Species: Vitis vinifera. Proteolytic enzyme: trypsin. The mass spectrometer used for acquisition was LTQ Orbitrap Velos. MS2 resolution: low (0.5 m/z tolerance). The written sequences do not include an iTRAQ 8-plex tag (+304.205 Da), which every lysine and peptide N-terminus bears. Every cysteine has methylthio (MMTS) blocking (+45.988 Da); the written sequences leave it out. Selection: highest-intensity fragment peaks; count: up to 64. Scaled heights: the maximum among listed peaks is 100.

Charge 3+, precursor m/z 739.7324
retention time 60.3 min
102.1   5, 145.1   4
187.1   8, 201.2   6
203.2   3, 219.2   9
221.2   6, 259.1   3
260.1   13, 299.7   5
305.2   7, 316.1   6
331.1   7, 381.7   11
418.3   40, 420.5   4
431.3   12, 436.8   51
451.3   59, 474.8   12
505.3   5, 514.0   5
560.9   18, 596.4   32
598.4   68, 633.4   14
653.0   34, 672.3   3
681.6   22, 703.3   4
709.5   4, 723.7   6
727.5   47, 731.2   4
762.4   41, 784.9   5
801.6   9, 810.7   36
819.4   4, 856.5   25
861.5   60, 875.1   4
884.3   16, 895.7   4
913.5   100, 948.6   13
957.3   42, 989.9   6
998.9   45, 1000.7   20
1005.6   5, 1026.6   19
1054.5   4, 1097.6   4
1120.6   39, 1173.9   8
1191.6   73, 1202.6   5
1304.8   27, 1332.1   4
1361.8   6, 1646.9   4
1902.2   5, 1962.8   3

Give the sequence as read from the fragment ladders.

With m/z 739.7324 and charge 3+, the precursor has a neutral mass of 2216.175 Da.

Beginning at water plus a proton (19.018), read the y ions from the C-terminus:
y1 451.3: +432.3 = K(+304.21)
y2 598.4: +147.1 = F
y3 727.5: +129.1 = E
y4 856.5: +129.0 = E
y5 913.5: +57.0 = G
y6 1026.6: +113.1 = L/I
y7 1097.6: +71.0 = A
From: last y ion; to: whole peptide (MH+); difference: 1119.6 = residues not identified by this step

Series: b; read from: N-terminus; start: a proton (1.007):
b1 418.3: +417.3 = L/I with the terminal +304.21
b2 505.3: +87.0 = S
b3 633.4: +128.1 = Q
b4 762.4: +129.0 = E
b5 861.5: +99.1 = V
b6 948.6: +87.1 = S
b7 1005.6: +57.0 = G
b8 1120.6: +115.0 = D
b9 1191.6: +71.0 = A
b10 1304.8: +113.2 = L/I
b11 1361.8: +57.0 = G

The matched peptide is ISQEVSGDALGEEFK, calculated mass 2216.179 Da. The masses do not tell L from I, so that choice is not read from the ladders.

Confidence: very high
Fragment assignments: 299.7 y2++ | 381.7 b4++ | 418.3 b1 | 431.3 b5++ | 451.3 y1 | 474.8 b6++ | 505.3 b2 | 514.0 y6++ | 560.9 b8++ | 596.4 b9++ | 598.4 y2 | 633.4 b3 | 653.0 b10++ | 672.3 b11-H2O++ | 681.6 b11++ | 709.5 y3-H2O | 727.5 y3 | 762.4 b4 | 801.6 b13-H2O++ | 810.7 b13++ | 856.5 y4 | 861.5 b5 | 875.1 b14-H2O++ | 884.3 b14++ | 913.5 y5 | 948.6 b6 | 1005.6 b7 | 1026.6 y6 | 1097.6 y7 | 1120.6 b8 | 1191.6 b9 | 1304.8 b10 | 1361.8 b11